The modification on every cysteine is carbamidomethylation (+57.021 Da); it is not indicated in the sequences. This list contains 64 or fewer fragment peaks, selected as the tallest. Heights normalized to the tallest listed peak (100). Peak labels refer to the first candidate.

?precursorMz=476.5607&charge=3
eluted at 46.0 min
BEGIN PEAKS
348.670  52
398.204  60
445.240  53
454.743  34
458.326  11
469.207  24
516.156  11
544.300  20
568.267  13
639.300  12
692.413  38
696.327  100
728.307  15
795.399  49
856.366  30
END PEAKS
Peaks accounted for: 348.67 is y5(2+); 398.20 is y6(2+); 696.33 is y5; 795.40 is y6
Candidates: {"REMESVMRMMK": 0.60, "none of these": 0.40}
Measured neutral mass: 1426.660 Da

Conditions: Source organism: Arabidopsis thaliana. Experimental condition: strain: Col-0; time: 2.5 weeks growth; medium: soil, 16 hour photoperiod. The digest was prepared with trypsin. Which instrument? Q Exactive.